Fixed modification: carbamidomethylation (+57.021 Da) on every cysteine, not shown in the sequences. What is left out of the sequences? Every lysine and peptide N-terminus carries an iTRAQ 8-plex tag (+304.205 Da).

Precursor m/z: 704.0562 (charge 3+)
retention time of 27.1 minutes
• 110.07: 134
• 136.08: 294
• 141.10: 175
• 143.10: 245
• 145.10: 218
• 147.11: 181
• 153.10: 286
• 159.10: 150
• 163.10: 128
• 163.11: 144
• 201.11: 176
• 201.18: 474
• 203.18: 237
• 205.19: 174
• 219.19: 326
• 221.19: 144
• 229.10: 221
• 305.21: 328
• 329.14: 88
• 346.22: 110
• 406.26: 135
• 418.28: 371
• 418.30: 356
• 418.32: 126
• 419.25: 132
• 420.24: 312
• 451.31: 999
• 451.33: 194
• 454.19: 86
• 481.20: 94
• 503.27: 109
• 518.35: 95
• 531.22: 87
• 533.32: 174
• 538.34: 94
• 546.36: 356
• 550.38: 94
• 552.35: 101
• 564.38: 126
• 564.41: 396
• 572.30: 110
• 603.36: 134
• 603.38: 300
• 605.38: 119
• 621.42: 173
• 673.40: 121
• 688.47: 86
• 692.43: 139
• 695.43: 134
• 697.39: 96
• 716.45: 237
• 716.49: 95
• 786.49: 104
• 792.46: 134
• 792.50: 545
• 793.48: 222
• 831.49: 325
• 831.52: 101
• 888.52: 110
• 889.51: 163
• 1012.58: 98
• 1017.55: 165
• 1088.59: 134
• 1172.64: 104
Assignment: LQGLDGEATEPMIK - high
Modified residues: only the fixed ones
Chemical formula: C78[13C]14H156N22[15N]2O29S
Calculated mass: 2109.1601 Da
Share of listed intensity explained: 29%
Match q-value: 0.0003
Precursor neutral mass: 2109.147 Da
Residues the ladder does not order: T9-E10, P11-M12
Annotation:
y4 792.50
y2 564.41
b1 418.30
b2 546.36
cleaved tag 305.21
b5 831.49
b3 603.38
b4 716.45
y1 451.33
b7 1017.55
b8 1088.59
b6 888.52
y11(3+) 503.27
a2 518.35

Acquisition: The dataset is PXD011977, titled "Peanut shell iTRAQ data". Sample species: Arachis hypogaea. Sample details: run type: fraction series; material: shell; extract: high-pH reversed-phase peptide fraction; itraq channels: mixed treatment conditions. Peptides were produced with trypsin as the protease. Instrument for these spectra: TripleTOF 5600.